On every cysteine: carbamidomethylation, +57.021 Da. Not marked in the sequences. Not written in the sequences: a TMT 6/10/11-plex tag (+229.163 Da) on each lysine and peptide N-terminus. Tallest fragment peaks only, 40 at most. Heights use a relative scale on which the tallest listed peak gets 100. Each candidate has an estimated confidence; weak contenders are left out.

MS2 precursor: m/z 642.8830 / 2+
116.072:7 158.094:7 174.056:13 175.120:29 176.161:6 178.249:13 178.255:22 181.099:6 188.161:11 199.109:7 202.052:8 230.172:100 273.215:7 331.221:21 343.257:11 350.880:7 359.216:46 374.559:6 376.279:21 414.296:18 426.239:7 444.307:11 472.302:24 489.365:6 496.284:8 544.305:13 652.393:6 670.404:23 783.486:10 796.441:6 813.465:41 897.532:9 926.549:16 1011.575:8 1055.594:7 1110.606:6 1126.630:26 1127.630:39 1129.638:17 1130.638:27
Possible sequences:
  ELPTLNNVR (confidence 0.99)
Formula: C53[13C]4H98N15[15N]O17 | Theoretical neutral mass: 1283.7400 Da | Intensity explained: 54% | Bonds covered: 7 of 8 | Protein: UPF0182 protein DSY1630 (DSY1630, Q24X23) | Organism: Desulfitobacterium hafniense | Measured neutral mass: 1283.751 Da | Order not fixed by the main ion series: P3-T4
Fragment matches: 158.094 -> y1-NH3 | 175.120 -> y1 | 230.172 -> cleaved tag | 331.221 -> a1 | 359.216 -> b1 | 426.239 -> int(PTLN) | 444.307 -> a2 | 472.302 -> b2 | 652.393 -> b4-H2O | 670.404 -> b4 | 783.486 -> b5 | 796.441 -> y7-NH3 | 813.465 -> y7 | 897.532 -> b6 | 926.549 -> y8 | 1011.575 -> b7

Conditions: Biological source: Desulfitobacterium hafniense DCB-2. The sample: strain: DCB-2; material: cells; extract: OFF-Gel peptide fraction; fraction: 06. The proteins underwent trypsin digestion. Instrument: Orbitrap Fusion Lumos; fragmentation: HCD.